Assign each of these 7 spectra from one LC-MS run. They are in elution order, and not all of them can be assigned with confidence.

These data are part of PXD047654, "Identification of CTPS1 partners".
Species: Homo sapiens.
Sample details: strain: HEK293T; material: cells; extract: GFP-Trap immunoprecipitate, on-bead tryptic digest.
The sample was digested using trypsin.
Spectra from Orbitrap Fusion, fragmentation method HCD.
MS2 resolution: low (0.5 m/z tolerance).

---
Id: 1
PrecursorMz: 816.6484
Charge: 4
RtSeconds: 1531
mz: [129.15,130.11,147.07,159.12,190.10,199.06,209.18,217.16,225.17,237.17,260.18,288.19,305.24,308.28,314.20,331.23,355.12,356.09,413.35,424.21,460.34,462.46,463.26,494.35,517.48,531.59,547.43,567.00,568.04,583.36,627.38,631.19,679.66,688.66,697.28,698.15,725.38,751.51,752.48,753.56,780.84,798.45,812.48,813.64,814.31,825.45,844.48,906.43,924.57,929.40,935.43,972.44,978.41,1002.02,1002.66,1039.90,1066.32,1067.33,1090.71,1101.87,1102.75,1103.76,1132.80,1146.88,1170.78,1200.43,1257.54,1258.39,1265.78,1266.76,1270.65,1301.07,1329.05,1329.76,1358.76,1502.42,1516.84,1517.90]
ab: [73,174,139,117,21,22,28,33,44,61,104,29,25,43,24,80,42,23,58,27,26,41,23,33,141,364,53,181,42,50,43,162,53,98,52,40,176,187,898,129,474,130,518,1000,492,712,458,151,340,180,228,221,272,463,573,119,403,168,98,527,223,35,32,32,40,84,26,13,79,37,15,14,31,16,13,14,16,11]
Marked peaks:
129.15 → y1-H2O
130.11 → y1-NH3
147.07 → y1
159.12 → W immonium
225.17 → b2
260.18 → y2
314.20 → y3-NH3
331.23 → y3
413.35 → b7++
460.34 → y4
494.35 → b4
531.59 → b9++
547.43 → y5
567.00 → b10++
631.19 → b11++
688.66 → b12++
725.38 → b20+++
780.84 → y21+++
813.64 → y22+++
825.45 → b7
844.48 → b23+++
906.43 → b8-H2O or b24+++
924.57 → b8
935.43 → b25+++ or y17-H2O++
972.44 → b26-H2O+++ or b26-NH3+++
978.41 → b26+++
1002.02 → y18++ or b27+++
1039.90 → b28+++
1066.32 → y19++
1090.71 → y9
1101.87 → y20++
1132.80 → b10
1200.43 → b22++
1265.78 → b23++
1516.84 → y14
1517.90 → y14 isotope
Best hit: SHIRTDDVHAKDNTRPGANSPEMWSEAIK via the M+1 peak (0.98)
PTMs: none
Calculated mass: 3261.5585 Da
Cleavages seen: 17 of 28
From protein: ATP-dependent RNA helicase DDX1 (DDX1, Q92499)
Order not shown by the fragments: S1-H2, I3-R4, T5-D7, N13-R15, P16-S20, P21-E22

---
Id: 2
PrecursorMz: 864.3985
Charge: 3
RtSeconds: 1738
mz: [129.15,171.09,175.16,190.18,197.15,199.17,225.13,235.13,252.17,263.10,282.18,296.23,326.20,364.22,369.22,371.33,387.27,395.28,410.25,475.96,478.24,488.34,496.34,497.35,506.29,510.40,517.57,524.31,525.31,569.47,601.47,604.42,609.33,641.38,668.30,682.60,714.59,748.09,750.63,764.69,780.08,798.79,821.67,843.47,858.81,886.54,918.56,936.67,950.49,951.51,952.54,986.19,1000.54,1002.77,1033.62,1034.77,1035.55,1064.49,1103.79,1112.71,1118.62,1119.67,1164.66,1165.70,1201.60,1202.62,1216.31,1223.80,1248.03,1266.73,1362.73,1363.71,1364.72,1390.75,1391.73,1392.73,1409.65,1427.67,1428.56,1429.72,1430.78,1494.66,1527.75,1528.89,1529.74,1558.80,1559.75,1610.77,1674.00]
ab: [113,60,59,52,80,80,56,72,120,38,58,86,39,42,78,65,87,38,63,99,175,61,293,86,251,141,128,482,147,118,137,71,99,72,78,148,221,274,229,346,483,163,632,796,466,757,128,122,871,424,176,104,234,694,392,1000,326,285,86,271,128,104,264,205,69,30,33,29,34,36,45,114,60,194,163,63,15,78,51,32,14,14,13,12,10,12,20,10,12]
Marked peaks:
171.09 → a2
175.16 → y1
199.17 → b2
282.18 → b3-H2O
369.22 → b4-H2O
387.27 → b4
410.25 → b8++
475.96 → y9++
496.34 → a5
506.29 → b5-H2O
517.57 → b10++
524.31 → b5
525.31 → b5 isotope
601.47 → y11++
668.30 → y6
714.59 → y13++
764.69 → b14++
780.08 → y14++
798.79 → y22+++
821.67 → b15++
858.81 → prec-H2O+++
918.56 → b9
936.67 → y17++
950.49 → y9
951.51 → y9 isotope
986.19 → y18++
1033.62 → b10
1034.77 → y19++
1064.49 → y10
1164.66 → b11
1165.70 → b11 isotope
1201.60 → y11
1202.62 → y11 isotope
1390.75 → b13
1391.73 → b13 isotope
1427.67 → y13
1428.56 → y13 isotope
1527.75 → b14
1528.89 → b14 isotope
1558.80 → y14
Best hit: PTTSHPVVVDMPEHNPGQM[Oxidation]GGTMR (0.80); PTTSHPVVVDMPEHNPGQMGGTM[Oxidation]R (0.20)
From protein: CTP synthase 1 (CTPS1, P17812)

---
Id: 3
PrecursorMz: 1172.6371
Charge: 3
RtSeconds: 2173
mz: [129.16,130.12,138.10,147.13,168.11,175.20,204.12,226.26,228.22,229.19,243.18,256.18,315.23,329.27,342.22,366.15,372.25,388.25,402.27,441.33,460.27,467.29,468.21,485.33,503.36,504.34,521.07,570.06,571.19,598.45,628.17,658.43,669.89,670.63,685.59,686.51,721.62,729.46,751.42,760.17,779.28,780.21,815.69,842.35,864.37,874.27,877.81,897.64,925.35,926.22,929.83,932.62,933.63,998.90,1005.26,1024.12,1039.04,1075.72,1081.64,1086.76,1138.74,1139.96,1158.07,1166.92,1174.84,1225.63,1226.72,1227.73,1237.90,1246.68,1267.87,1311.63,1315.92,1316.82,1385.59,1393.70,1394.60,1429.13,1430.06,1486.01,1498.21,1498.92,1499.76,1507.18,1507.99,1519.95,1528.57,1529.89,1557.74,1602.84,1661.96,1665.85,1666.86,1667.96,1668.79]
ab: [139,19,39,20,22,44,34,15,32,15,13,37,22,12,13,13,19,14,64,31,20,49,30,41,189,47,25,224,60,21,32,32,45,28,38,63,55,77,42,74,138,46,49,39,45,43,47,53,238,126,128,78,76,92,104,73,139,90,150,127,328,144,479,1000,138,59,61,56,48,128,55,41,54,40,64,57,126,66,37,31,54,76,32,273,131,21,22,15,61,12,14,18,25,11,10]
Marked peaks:
256.18 → b3-H2O
402.27 → b4
460.27 → y4
485.33 → b5-H2O
503.36 → b5
504.34 → b5 isotope
570.06 → y10++
685.59 → y6
729.46 → b7
815.69 → y15++
925.35 → b9
926.22 → b9 isotope
929.83 → y26+++
998.90 → y18++
1005.26 → y28+++
1039.04 → y29+++
1138.74 → y10
1315.92 → b25++
1507.18 → y28++
1519.95 → b15
1528.57 → b29++
Best hit: SSVKTPEPVVPTAPELRPSTSTDRPVTPKPTSR via the M+1 peak (0.90)
PTMs: none
Calculated mass: 3513.8791 Da
Cleavages seen: 10 of 32
From protein: Mediator of DNA damage checkpoint protein 1 (MDC1, Q14676)
Order not shown by the fragments: S1-K4, P6-E7, P8-V9, V10-E15, L16-P18, S19-D23, R24-P25, V26-T27, P28-K29, P30-R33

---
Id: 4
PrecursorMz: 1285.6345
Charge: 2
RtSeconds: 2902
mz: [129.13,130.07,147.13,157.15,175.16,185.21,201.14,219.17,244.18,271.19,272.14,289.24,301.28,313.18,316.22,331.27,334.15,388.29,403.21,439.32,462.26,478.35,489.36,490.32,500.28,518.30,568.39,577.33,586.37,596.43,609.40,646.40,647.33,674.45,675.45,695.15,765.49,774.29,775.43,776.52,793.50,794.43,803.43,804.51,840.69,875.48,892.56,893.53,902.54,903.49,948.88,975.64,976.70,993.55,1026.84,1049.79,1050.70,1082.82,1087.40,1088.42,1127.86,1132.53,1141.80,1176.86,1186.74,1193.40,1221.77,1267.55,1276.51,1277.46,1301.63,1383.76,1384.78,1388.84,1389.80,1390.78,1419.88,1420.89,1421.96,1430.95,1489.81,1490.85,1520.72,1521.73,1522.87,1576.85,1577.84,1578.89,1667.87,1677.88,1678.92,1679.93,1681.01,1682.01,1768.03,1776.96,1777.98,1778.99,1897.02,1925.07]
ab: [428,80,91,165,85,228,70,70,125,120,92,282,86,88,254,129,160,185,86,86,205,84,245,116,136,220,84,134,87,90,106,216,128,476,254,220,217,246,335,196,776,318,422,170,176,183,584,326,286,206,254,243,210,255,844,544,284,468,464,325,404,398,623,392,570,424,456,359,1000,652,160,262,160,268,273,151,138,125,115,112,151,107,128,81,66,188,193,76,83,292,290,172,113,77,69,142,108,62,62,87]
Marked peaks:
129.13 → y1-H2O
147.13 → y1
157.15 → a2
185.21 → b2
201.14 → y2-NH3
271.19 → y3-H2O
289.24 → y3
316.22 → b3
388.29 → y4
403.21 → b4
489.36 → y5
500.28 → b5-H2O
518.30 → b5
646.40 → b6
674.45 → y7
675.45 → y7 isotope
695.15 → y13++
765.49 → a7
775.43 → b7-H2O
793.50 → b7
794.43 → b7 isotope
803.43 → y8
804.51 → y8 isotope
875.48 → b8-NH3
892.56 → b8
893.53 → b8 isotope
902.54 → y9
903.49 → y9 isotope
975.64 → b9-H2O
993.55 → b9
1026.84 → y19++
1049.79 → y10
1050.70 → y10 isotope
1127.86 → y21++
1176.86 → b22++
1186.74 → y11
1193.40 → y22++
1276.51 → prec-H2O++
1301.63 → y12
1383.76 → b13
1384.78 → b13 isotope
1388.84 → y13
1389.80 → y13 isotope
1489.81 → y14
1490.85 → y14 isotope
1520.72 → b14
1521.73 → b14 isotope
1576.85 → y15
1577.84 → y15 isotope
1667.87 → b15
1677.88 → y16
1678.92 → y16 isotope
1776.96 → y17
1777.98 → y17 isotope
Best hit: AIMSDKFVTSTSDHFVEGQTVAAK via the M+1 peak (0.99)
PTMs: none
Calculated mass: 2568.2530 Da
Cleavages seen: 21 of 23
From protein: Protein RRP5 homolog (PDCD11, Q14690)
Order not shown by the fragments: A1-I2, G18-Q19

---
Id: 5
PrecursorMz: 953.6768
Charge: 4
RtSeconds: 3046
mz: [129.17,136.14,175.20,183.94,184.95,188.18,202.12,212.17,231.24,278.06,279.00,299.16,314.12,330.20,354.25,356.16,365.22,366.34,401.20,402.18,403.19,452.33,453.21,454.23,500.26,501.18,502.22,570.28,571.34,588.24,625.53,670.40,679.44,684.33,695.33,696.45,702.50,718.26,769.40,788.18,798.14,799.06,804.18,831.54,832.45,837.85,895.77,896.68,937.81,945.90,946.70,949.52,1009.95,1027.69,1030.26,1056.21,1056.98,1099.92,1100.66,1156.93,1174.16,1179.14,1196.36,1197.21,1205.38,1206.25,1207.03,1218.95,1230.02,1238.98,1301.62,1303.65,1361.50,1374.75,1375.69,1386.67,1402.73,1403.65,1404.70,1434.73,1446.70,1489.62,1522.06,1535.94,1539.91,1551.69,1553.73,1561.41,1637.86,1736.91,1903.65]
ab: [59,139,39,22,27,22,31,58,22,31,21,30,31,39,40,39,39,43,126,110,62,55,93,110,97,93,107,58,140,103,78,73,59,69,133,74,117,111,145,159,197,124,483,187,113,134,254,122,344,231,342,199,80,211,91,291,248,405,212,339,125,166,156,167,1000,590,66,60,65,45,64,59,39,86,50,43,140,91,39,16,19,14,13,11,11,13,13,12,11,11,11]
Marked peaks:
136.14 → Y immonium
175.20 → y1
278.06 → b3
365.22 → a4
571.34 → y9++
769.40 → b7
788.18 → y13++
804.18 → y21+++
831.54 → y14++ or y22-H2O+++
837.85 → y22+++
895.77 → y15++
945.90 → y16++
1027.69 → y17++
1056.21 → y18++
1099.92 → y19++
1100.66 → b10
1156.93 → y20++
1174.16 → b22-H2O++
1196.36 → y21-H2O++
1205.38 → y21++
1301.62 → b12
1303.65 → y23-H2O++
1374.75 → a13
1402.73 → b13
1403.65 → b13 isotope
1446.70 → y12
Best hit: GGYDGYRPSFSNTPNSGYTQSQFSAPRDYSGYQR via the M+1 peak (0.85)
PTMs: none
Calculated mass: 3809.6731 Da
Cleavages seen: 15 of 33
From protein: Caprin-1 (CAPRIN1, Q14444)
Order not shown by the fragments: G1-Y3, D4-R7, P8-F10, S11-N12, Q20-S21, F23-A25, P26-Q33

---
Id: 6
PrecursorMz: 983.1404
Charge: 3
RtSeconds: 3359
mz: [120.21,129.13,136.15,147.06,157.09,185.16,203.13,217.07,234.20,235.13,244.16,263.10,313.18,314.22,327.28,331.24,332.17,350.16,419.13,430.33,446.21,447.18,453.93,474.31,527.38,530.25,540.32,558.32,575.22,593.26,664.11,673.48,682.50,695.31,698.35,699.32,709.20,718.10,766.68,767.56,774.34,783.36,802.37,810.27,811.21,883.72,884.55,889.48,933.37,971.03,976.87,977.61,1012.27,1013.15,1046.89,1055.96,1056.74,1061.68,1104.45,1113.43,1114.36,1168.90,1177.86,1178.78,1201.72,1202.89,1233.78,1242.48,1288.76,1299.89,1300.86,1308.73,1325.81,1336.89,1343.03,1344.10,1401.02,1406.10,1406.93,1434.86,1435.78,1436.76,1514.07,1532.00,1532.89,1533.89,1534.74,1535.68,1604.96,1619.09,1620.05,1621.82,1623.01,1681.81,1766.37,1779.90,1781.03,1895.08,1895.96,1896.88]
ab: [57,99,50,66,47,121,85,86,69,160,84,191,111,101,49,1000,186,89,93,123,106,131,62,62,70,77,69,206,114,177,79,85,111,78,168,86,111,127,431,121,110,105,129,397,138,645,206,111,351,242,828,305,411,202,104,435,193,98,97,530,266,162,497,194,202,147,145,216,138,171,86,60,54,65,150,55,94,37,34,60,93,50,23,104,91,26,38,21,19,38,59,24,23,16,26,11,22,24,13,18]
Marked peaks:
129.13 → y1-H2O
147.06 → y1
217.07 → y2-NH3
234.20 → y2
235.13 → a2
263.10 → b2
313.18 → y3-H2O
331.24 → y3
350.16 → b3
430.33 → y4
446.21 → b4-H2O
447.18 → b4-NH3
558.32 → y5
575.22 → b5-H2O
593.26 → b5
673.48 → y6
718.10 → y13++
766.68 → y14++
774.34 → y7
810.27 → y15++
883.72 → y16++
933.37 → y17++
1012.27 → y19++
1055.96 → y20++
1113.43 → y21++
1177.86 → y22++
1242.48 → y23++
1308.73 → b24++
1343.03 → y25++
1401.02 → b26++
1434.86 → y13
1532.00 → y14
1532.89 → y14 isotope
1619.09 → y15
Best hit: FDSNEEDSASVFSPSFGLKQTDKVPSK via the M+1 peak (0.80); FDSNEEDSASVFSPSFGLKQ[Deamidated]TDKVPSK (0.20)
From protein: DNA topoisomerase 2-beta (TOP2B, Q02880)

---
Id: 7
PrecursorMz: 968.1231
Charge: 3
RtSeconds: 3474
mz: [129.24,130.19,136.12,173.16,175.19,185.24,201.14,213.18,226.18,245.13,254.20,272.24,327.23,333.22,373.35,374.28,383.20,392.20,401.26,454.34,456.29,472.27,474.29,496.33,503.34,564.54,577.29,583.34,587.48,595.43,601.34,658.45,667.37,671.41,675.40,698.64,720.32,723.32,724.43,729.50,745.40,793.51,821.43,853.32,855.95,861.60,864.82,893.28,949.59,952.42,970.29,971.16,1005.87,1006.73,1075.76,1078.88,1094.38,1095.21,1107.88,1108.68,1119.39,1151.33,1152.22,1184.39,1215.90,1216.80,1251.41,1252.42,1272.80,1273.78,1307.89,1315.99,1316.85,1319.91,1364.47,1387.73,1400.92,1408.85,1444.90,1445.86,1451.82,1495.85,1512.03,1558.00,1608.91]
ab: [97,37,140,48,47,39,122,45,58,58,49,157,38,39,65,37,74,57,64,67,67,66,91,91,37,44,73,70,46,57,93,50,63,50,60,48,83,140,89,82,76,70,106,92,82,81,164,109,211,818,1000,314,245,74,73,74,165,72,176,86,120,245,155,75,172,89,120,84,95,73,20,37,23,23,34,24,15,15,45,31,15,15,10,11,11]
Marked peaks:
129.24 → y1-H2O
173.16 → a2
201.14 → b2
254.20 → b3-H2O
272.24 → b3
373.35 → y3
383.20 → b4-H2O
401.26 → b4
454.34 → b5-H2O
472.27 → b5
583.34 → b6-H2O
601.34 → b6
720.32 → b16-H2O++
729.50 → b16++
745.40 → b8
864.82 → y17++
893.28 → y18++
970.29 → y20++
1005.87 → y21++
1107.88 → y23++
1151.33 → y24++
1215.90 → y25++ or y11
1251.41 → y26++
1272.80 → y12
1273.78 → y12 isotope
1315.99 → y27++
1387.73 → y13
1444.90 → y14
1445.86 → y14 isotope
Best hit: EAAEAESGM[Oxidation]APGGPGEGDGSLVNASRDLLK via the M+1 peak (0.85); EAAEAESGM[Oxidation]APGGPGEGDGSLVN[Deamidated]ASRDLLK (0.15)
PTMs: oxidation on M9
Calculated mass: 2900.3458 Da
Cleavages seen: 15 of 29
From protein: Isoform 2 of ATP-dependent RNA helicase DHX30 (DHX30, Q7L2E3-2)
Order not shown by the fragments: E1-A2, P11-G12, P14-E16, G19-D27, L28-K30